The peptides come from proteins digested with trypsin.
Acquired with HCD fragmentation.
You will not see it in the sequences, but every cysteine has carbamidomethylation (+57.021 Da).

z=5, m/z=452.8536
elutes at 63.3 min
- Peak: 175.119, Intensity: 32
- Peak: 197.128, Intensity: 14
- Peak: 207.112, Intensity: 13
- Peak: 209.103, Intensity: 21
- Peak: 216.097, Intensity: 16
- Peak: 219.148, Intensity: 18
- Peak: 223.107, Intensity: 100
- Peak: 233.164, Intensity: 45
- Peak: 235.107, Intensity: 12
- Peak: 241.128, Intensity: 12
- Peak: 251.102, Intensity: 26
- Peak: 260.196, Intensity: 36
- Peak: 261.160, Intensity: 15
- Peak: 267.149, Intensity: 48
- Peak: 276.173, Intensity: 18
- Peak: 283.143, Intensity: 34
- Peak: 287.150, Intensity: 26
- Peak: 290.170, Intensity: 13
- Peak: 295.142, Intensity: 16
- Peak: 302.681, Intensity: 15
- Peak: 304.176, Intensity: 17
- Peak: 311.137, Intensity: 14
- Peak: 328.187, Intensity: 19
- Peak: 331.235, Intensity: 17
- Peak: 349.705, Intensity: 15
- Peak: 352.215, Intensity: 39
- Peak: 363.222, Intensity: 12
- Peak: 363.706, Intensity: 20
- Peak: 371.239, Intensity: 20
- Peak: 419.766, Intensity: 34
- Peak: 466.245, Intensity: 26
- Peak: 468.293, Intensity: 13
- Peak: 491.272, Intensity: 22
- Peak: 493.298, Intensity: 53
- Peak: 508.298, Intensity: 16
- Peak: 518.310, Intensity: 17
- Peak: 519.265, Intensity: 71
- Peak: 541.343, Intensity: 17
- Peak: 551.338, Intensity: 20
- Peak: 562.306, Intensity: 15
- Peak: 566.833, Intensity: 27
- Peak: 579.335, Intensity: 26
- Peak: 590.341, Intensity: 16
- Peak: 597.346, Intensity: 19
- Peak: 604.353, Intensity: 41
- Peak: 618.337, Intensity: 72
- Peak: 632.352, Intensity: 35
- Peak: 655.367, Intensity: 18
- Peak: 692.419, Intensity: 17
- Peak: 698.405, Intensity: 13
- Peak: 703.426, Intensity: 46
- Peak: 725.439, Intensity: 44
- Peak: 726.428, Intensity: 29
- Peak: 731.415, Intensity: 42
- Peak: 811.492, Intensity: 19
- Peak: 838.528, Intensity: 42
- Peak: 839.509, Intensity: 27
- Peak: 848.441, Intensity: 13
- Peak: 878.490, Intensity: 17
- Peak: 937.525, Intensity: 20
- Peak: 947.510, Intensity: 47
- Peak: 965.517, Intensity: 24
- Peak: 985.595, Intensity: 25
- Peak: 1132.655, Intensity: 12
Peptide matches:
1) VFRTNIFSYFFLTRHALK - 0.99
Mods: none
Precursor mass error: -0.0 ppm
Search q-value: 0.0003
Neutral mass: 2259.232 Da
Residues whose order the peaks leave open: V1-N5, T13-R14, L17-K18
Assigned peaks:
* 219.148 = a2
* 260.196 = y2
* 331.235 = y3
* 363.222 = y6++
* 371.239 = LTR internal
* 419.766 = y7++
* 468.293 = y4
* 493.298 = y8++
* 508.298 = LTRH internal
* 518.310 = FLTR internal
* 519.265 = FRTN internal
* 566.833 = y9++
* 590.341 = a5
* 618.337 = b5
* 703.426 = a6
* 725.439 = y6
* 731.415 = b6
* 838.528 = y7
* 878.490 = b7
* 937.525 = a8
* 947.510 = b8-H2O
* 965.517 = b8
* 985.595 = y8
* 1132.655 = y9